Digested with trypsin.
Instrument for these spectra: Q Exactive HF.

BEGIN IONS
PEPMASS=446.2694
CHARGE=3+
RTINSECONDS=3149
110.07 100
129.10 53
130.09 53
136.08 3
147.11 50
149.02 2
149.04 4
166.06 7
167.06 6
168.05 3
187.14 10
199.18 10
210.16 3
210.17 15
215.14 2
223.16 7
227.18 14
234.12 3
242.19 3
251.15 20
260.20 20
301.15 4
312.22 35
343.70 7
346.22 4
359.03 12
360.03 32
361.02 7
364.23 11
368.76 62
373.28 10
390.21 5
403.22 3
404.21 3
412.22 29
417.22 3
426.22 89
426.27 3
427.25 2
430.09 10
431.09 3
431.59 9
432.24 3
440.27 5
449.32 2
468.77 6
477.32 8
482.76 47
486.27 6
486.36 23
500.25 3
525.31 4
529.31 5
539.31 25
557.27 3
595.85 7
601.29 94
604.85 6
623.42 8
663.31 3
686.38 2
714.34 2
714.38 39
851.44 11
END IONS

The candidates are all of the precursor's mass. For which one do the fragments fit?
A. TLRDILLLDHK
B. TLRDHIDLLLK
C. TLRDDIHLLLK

The answer is C. b and y ions with a match: 5 for A, 13 for B and 19 for C.

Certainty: 99%
Ion assignments: 147.11 is y1, 260.20 is y2, 373.28 is y3, 187.14 is y3^2+, 486.36 is y4, 623.42 is y5, 312.22 is y5^2+, 368.76 is y6^2+, 426.27 is y7^2+, 215.14 is b2, 486.27 is b4, 601.29 is b5, 301.15 is b5^2+, 714.38 is b6, 851.44 is b7, 426.22 is b7^2+, 482.76 is b8^2+, 539.31 is b9^2+, 595.85 is b10^2+, 129.10 is y1-H2O, 130.09 is y1-NH3, 242.19 is y2-H2O, 417.22 is b7-H2O^2+, 686.38 is a6, 440.27 is p-H2O^3+, 199.18 is int. LL-CO, 223.16 is int. IH-CO, 227.18 is int. LL, 251.15 is int. IH, 364.23 is int. IHL, 477.32 is int. IHLL, 500.25 is int. LRDD, 110.07 is Imm-H